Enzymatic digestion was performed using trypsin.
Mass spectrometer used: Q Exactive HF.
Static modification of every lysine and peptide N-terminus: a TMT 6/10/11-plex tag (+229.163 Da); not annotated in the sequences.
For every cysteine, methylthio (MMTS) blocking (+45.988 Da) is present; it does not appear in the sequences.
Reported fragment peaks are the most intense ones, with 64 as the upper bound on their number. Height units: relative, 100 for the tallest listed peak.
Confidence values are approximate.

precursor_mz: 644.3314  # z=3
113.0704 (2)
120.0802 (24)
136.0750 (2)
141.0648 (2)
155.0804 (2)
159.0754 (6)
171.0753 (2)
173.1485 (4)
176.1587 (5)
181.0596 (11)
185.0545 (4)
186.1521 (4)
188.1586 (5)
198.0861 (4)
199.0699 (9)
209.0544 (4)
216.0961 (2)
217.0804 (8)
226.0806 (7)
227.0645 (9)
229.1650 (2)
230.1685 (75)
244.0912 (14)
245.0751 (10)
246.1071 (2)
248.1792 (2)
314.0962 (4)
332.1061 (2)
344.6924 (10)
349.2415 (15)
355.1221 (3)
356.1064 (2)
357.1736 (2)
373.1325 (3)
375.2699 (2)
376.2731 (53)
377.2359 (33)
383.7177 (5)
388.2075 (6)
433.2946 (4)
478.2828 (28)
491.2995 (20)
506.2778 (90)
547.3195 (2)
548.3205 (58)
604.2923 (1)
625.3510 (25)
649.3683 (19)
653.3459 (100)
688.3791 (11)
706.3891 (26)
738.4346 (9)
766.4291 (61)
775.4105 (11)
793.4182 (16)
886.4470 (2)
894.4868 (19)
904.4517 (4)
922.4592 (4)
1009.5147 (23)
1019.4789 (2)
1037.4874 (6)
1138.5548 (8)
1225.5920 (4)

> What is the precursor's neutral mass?
1929.972 Da, obtained as 3 × (m/z − 1.00728).

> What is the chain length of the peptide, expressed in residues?
The peptide has 13 residues.

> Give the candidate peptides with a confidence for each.
FEFIQDESGTGDK - very high, 99%

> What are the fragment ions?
{"Imm-F": 120.0802, "int GT-H2O": 141.0648, "int GT": 159.0754, "int GTG-H2O": 198.0861, "int ES-H2O": 199.0699, "int GTG": 216.0961, "int ES": 217.0804, "int DE-H2O": 227.0645, "tag ion": 230.1685, "int QD": 244.0912, "int DE": 245.0751, "int SGT": 246.1071, "int DES-H2O": 314.0962, "int DES": 332.1061, "y5-H2O++": 344.6924, "a1": 349.2415, "int QDE-H2O": 355.1221, "int IQD": 357.1736, "int QDE": 373.1325, "y1": 376.2731, "b1": 377.2359, "y6-H2O++": 388.2075, "a2": 478.2828, "y2": 491.2995, "b2": 506.2778, "y3": 548.3205, "a3": 625.3510, "y4": 649.3683, "b3": 653.3459, "y5-H2O": 688.3791, "y5": 706.3891, "a4": 738.4346, "b4": 766.4291, "y6-H2O": 775.4105, "y6": 793.4182, "b5": 894.4868, "y7-H2O": 904.4517, "y7": 922.4592, "b6": 1009.5147, "y8-H2O": 1019.4789, "y8": 1037.4874, "b7": 1138.5548, "b8": 1225.5920}